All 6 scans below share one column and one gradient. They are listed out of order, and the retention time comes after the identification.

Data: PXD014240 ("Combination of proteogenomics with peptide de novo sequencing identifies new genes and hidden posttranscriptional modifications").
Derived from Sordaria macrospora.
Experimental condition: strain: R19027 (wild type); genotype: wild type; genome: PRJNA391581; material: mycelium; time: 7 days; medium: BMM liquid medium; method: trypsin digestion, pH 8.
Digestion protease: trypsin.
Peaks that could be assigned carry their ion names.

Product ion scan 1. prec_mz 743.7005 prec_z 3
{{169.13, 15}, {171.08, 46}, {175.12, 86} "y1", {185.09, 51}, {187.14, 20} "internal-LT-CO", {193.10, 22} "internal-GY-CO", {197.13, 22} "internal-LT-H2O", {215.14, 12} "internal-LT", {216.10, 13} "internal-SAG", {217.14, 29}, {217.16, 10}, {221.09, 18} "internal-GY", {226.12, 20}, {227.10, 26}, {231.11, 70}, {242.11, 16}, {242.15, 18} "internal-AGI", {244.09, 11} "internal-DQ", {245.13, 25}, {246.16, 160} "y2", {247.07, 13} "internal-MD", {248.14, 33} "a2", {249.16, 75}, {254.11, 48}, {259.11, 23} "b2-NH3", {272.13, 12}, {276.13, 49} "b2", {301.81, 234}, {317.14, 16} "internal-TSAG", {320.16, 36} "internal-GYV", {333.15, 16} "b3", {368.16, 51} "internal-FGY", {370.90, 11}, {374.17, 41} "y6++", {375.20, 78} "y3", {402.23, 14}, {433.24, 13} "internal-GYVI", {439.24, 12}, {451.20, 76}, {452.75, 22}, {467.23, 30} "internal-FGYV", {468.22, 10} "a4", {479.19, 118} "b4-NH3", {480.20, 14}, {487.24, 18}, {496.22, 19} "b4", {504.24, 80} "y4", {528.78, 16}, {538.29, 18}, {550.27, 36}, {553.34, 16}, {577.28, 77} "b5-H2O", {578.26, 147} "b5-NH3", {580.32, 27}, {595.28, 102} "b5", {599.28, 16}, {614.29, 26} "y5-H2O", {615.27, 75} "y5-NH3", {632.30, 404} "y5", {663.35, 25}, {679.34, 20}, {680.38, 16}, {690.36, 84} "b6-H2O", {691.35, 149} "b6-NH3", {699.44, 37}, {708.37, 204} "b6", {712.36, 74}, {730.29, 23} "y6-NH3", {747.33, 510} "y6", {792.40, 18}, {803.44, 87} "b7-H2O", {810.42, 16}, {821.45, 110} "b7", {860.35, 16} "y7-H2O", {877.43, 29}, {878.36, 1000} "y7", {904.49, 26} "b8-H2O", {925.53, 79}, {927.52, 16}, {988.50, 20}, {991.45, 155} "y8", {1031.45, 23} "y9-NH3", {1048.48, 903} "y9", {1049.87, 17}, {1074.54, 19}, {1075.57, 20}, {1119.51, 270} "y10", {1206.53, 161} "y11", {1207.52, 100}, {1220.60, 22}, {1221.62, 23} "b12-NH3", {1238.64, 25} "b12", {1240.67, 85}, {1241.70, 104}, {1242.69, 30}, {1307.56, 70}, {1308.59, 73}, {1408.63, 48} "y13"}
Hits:
1) QFGYVILTTSAGIMDQEEAR (high)
RT: 79.8 min

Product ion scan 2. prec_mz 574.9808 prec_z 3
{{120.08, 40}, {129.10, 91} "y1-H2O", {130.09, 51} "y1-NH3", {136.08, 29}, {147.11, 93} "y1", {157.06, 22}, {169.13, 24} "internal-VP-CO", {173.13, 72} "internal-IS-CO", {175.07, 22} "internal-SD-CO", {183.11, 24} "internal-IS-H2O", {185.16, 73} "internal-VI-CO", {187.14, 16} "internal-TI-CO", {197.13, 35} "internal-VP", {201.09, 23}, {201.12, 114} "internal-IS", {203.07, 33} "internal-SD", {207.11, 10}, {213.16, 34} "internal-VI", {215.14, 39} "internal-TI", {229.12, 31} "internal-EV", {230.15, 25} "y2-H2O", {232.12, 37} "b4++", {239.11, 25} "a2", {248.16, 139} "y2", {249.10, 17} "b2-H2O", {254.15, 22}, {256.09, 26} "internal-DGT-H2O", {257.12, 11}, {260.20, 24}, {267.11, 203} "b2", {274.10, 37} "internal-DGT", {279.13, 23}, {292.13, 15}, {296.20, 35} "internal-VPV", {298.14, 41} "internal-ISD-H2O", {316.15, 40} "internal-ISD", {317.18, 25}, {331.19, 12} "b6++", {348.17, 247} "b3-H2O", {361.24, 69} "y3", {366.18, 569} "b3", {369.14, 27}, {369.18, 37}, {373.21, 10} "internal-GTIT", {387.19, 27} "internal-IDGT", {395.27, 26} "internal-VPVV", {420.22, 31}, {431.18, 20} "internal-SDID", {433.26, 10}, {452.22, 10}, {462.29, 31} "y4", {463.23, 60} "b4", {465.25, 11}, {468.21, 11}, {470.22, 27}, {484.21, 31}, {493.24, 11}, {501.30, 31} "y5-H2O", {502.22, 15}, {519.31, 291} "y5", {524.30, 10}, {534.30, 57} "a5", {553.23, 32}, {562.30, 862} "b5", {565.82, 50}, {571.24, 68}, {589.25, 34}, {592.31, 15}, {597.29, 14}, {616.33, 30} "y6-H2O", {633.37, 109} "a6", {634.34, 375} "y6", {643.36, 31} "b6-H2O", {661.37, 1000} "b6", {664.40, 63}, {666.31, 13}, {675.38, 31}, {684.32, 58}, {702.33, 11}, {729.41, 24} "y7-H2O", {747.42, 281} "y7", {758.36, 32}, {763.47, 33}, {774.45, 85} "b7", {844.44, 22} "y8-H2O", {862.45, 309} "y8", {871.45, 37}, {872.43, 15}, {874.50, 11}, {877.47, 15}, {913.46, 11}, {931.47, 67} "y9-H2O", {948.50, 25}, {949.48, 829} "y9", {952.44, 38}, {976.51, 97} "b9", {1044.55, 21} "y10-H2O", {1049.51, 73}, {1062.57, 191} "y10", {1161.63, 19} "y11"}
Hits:
1) HEVPVVISDIDGTITK (high)
RT: 55.8 min

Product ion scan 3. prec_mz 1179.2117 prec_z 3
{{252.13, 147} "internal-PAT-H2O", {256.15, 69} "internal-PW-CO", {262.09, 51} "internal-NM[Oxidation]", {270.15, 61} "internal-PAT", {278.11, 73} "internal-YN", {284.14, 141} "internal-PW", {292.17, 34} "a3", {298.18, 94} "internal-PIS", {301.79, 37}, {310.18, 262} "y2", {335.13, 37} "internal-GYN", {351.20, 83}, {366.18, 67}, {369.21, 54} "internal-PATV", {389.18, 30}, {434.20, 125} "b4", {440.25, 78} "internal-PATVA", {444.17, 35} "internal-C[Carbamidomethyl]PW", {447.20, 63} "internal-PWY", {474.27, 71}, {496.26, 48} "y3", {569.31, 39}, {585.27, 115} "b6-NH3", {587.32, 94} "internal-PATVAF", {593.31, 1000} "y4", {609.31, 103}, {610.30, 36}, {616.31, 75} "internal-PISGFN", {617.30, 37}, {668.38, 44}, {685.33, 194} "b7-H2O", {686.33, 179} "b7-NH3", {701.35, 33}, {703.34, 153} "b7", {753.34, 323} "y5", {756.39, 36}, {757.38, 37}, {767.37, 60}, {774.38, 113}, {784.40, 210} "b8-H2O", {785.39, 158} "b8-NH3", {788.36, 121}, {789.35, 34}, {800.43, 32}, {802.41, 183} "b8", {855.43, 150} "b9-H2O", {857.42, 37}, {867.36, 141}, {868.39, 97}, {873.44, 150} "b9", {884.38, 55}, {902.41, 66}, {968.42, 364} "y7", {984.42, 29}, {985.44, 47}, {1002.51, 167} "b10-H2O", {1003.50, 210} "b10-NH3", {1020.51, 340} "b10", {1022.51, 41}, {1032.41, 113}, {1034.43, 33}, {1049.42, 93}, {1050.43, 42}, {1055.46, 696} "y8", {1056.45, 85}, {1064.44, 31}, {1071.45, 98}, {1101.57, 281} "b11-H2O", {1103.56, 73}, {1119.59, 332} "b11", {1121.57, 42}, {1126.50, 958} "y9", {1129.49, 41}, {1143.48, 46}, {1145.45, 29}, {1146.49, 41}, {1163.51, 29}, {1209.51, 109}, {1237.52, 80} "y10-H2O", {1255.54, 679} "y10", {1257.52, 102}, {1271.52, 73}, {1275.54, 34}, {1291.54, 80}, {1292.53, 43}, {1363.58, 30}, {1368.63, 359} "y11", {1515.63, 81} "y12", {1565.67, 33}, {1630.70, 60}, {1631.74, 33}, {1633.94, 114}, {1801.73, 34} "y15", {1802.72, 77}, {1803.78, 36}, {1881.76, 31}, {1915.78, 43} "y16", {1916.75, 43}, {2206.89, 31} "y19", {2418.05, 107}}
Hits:
1) VGYNPATVAFVPISGFNGDNM[Oxidation]LEASTNC[Carbamidomethyl]PWYK (high)
RT: 98.7 min

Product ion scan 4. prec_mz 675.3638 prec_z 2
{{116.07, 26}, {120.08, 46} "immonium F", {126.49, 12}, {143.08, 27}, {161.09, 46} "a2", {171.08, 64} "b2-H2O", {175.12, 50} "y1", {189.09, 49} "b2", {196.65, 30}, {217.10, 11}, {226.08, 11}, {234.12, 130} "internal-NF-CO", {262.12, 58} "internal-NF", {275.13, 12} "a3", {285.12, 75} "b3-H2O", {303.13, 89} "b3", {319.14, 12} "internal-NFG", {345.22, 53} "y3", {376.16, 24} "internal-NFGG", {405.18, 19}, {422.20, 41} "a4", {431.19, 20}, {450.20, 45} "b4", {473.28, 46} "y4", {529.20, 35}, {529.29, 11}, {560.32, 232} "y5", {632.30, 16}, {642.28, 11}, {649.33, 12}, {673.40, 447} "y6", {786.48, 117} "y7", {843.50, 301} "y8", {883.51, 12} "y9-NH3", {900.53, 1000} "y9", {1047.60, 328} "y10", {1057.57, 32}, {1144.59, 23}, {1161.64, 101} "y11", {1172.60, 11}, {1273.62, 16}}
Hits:
1) STNFGGILSQGLR (high)
RT: 58.0 min

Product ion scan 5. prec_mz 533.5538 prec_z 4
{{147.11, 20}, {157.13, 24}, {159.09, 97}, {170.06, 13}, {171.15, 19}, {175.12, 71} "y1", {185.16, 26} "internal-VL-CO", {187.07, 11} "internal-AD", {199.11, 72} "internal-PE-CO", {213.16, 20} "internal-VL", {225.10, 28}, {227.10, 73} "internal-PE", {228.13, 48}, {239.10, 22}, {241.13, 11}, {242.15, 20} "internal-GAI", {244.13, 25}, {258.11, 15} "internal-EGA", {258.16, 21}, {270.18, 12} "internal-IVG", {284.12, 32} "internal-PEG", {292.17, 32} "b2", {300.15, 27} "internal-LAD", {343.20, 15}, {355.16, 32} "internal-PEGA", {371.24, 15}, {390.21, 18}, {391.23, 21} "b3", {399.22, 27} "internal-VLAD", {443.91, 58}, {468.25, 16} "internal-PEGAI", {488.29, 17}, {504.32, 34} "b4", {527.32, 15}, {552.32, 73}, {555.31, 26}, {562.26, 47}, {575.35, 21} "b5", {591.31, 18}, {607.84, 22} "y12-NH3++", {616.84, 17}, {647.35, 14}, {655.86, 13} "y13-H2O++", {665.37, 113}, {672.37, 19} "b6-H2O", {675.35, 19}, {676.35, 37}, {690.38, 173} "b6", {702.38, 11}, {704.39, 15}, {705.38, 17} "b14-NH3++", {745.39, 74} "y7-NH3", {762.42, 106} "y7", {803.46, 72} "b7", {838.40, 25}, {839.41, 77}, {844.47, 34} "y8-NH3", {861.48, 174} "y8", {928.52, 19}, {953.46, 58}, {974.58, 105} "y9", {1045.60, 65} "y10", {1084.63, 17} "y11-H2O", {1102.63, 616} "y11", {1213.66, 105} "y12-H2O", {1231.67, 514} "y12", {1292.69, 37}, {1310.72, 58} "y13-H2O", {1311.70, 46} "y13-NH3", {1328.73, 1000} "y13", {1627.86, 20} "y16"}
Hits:
1) YKVLADLPEGAIVGTSSVRR (high)
Likely also present: INYLGDWGK/2 at m/z 533.27, with y1 147.11, b2 228.13, y3 390.21, y5 562.26, y6 675.35, y7 838.40
RT: 49.5 min

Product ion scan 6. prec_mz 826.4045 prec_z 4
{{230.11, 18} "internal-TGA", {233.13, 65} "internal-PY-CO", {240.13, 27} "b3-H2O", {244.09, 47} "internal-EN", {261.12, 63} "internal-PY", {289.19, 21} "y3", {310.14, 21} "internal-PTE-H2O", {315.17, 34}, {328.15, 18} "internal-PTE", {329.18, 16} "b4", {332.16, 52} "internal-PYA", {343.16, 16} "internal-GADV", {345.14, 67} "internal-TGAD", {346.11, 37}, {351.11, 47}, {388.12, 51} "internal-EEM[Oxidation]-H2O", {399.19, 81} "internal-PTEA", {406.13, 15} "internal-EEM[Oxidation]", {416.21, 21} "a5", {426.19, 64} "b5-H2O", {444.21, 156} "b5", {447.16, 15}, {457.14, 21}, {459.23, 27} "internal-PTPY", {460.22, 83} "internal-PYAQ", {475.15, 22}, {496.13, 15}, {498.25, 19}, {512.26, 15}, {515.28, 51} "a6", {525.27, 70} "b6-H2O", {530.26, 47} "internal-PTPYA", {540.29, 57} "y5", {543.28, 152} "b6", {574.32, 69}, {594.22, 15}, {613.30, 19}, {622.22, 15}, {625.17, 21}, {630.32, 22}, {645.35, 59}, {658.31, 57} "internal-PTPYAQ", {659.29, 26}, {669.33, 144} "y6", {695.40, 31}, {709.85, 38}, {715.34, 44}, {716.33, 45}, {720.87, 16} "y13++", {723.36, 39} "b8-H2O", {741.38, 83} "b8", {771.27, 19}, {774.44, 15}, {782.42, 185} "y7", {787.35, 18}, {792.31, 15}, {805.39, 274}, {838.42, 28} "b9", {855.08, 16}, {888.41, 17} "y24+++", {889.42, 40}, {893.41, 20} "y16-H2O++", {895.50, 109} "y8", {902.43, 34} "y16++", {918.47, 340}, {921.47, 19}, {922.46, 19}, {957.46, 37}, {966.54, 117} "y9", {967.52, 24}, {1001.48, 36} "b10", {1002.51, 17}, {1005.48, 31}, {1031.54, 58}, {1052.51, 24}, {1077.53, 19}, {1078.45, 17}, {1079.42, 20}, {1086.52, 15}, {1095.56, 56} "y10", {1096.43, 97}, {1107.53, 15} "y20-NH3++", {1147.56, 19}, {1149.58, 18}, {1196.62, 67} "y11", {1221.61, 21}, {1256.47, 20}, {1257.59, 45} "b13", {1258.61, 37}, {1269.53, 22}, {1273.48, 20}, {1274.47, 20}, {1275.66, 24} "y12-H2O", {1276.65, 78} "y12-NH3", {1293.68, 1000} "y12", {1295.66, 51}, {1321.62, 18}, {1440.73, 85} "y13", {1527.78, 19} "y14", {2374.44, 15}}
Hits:
1) VTGADVPTPYAQGLEEM[Oxidation]SFPTEALIENHAAK (high)
RT: 75.2 min